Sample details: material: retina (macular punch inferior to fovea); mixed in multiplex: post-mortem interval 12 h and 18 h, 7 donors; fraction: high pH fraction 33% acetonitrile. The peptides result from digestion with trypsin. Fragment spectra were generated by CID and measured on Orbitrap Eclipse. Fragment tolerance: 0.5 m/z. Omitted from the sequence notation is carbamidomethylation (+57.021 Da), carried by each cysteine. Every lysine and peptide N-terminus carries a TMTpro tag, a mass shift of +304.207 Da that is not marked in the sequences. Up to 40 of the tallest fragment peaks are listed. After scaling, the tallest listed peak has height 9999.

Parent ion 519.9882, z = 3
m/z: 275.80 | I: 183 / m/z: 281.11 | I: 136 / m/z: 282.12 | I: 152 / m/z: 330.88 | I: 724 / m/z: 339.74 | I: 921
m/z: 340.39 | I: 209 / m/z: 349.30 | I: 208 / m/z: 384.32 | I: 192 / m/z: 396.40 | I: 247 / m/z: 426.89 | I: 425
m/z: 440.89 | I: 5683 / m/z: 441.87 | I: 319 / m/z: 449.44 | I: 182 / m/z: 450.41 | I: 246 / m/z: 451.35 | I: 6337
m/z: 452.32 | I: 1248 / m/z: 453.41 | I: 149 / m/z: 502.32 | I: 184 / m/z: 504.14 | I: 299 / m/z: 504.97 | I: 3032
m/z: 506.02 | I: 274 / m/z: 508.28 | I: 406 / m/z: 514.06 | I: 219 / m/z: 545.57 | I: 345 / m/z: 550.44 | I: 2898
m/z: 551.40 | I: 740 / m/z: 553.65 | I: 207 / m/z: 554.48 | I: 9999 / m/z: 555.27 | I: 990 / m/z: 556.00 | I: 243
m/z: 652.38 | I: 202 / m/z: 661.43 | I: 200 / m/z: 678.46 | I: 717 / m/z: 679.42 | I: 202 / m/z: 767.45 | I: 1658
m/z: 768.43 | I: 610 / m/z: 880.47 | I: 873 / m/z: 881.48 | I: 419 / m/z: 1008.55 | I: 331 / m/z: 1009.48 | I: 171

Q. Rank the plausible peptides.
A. SLFDIQVK, secure

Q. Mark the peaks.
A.
y1 451.35
y2 550.44
y3 678.46
y3^2 339.74
y4^2 396.40
b3 652.38
b4 767.45
b5 880.47
b5^2 440.89
b6 1008.55
b6^2 504.97
b7^2 554.48
p-H2O^3 514.06
y1 M+1 452.32
y2 M+1 551.40
y3 M+1 679.42
b4 M+1 768.43
b5 M+1 881.48
b6 M+1 1009.48

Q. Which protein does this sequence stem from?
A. Glycogen phosphorylase, muscle form (PYGM, P11217), residues 562 to 569.

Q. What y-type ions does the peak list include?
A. y1, y2, y3 and y4.

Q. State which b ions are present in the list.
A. b3, b4, b5, b6 and b7.

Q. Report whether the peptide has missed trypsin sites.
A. No site was missed.